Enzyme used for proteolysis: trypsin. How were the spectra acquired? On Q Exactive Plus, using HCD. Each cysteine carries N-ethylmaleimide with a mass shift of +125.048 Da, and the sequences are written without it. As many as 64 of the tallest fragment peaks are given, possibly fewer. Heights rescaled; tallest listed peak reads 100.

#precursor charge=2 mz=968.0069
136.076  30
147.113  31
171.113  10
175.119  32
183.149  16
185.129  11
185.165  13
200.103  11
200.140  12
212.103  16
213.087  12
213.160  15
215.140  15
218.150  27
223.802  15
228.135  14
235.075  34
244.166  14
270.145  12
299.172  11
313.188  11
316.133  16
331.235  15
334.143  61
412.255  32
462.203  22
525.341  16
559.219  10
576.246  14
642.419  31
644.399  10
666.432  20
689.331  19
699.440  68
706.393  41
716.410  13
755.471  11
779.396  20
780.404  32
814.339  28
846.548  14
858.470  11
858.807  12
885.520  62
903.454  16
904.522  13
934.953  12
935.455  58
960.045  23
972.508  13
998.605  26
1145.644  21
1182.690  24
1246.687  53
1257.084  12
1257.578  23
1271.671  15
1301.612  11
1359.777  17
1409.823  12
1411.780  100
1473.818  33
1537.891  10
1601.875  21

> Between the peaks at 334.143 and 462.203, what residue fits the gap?
The gap equals 128.060 and corresponds to glutamine (Q), which has a residue mass of 128.059.

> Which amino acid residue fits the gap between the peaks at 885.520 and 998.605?
The gap equals 113.085 and corresponds to leucine or isoleucine (L/I), which has a residue mass of 113.084.

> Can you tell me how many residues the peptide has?
17 residues in total.

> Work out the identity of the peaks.
147.113: y1 +K; 218.150: y2 +A; 331.235: y3 +L; 642.419: y6 +PTL; 699.440: y7 +G; 885.520: y8 +W; 998.605: y9 +I; 1145.644: y10 +M[Oxidation]; 1246.687: y11 +T; 1359.777: y12 +L; 1473.818: y13 +N; 1601.875: y14 +Q; 235.075: b2 +M[Oxidation]S; 334.143: b3 +V; 462.203: b4 +Q; 576.246: b5 +N; 689.331: b6 +L; 200.140: y2-H2O; 1182.690: y11-CH4SO; 1409.823: y13-CH4SO; 270.145: b3-CH4SO; 316.133: b3-H2O; 559.219: b5-NH3

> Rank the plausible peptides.
M[Oxidation]SVQNLTM[Oxidation]IWGPTLLAK [near certain]

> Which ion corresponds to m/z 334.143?
m/z 334.143 is due to b3, that is, the first 3 residues (MSV), charge 1+.

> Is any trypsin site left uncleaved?
Zero.

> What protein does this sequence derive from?
Rho GTPase activating protein at 15B, isoform C (RhoGAP15B, Q9VX92), residues 1239 to 1255.

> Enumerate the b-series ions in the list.
b2, b3, b4, b5 and b6.